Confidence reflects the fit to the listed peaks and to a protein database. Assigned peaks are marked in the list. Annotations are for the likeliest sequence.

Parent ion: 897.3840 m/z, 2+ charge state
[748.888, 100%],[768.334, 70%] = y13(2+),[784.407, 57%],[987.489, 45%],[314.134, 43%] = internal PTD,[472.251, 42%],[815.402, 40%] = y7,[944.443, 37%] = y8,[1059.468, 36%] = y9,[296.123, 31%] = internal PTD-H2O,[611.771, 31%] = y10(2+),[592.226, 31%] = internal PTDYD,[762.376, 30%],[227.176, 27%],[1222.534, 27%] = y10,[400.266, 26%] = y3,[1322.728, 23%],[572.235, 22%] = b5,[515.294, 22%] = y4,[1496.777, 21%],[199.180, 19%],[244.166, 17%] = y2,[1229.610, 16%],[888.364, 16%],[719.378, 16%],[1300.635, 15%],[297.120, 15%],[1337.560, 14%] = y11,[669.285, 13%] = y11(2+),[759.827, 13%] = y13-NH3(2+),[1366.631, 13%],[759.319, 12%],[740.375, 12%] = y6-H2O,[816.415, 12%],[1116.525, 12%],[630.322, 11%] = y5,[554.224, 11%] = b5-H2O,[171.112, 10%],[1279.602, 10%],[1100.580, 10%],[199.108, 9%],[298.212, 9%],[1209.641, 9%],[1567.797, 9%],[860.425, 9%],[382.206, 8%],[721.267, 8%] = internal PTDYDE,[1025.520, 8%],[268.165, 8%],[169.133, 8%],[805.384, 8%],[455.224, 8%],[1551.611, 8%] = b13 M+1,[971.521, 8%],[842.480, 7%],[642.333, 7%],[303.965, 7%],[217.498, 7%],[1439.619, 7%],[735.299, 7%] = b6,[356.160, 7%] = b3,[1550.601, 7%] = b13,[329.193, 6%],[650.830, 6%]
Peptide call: [Gln->pyro-Glu]-QFPTDYDEGQDDRPK - confident
Calculated mass: 1792.7540 Da | Share of listed intensity explained: 45% | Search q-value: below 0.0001 | From protein: Fibrinogen beta chain (FGB, P02676) | Taxon: Bos taurus | Precursor neutral mass: 1792.753 Da | Stretches of unproven order: Q1-F2, G9-Q10, P14-K15
Likely co-fragmented peptide: LIAPVAEEETRIPNNK (2+), giving b2 227.176, b3 298.212, y4 472.251, y7 842.480, y8 971.521, b11 1209.641, y10 1229.610, b12 1322.728, y13 1496.777

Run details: Sample species: Bos taurus. Conditions of this sample: material: testes parenchyma. Protease used: trypsin. Fragmentation by HCD; spectra measured on Q Exactive.